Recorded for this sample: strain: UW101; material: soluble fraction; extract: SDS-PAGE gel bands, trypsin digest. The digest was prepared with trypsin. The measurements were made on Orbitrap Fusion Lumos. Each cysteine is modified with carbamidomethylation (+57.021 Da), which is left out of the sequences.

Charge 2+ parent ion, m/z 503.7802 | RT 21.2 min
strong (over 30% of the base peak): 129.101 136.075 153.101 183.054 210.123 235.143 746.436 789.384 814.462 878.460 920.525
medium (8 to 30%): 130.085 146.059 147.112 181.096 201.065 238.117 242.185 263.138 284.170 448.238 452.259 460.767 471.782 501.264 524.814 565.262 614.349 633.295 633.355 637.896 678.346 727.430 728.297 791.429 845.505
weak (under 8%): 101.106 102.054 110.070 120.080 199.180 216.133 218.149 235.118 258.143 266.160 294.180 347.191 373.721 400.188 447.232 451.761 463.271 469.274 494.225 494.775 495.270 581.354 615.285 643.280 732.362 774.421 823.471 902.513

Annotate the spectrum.
y1 +K = 147.11; y3 +AE = 347.19; y4 +M(+15.99) = 494.23; y5 +A = 565.26; y6 +I = 678.35; y7 +L = 791.43; y8 +S = 878.46; b2 +KS = 216.13; y1-H2O = 129.10; y1-NH3 = 130.09; y2-H2O = 258.14; y5-CH4SO = 501.26; y6-CH4SO = 614.35; y7-CH4SO = 727.43; y8-CH4SO = 814.46; a1 = 101.11; parent-CH4SO++ = 471.78; parent-H2O++ = 494.78; parent-NH3++ = 495.27; immonium E = 102.05

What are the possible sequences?
KSLIAM(+15.99)AEK
Match confidence: very high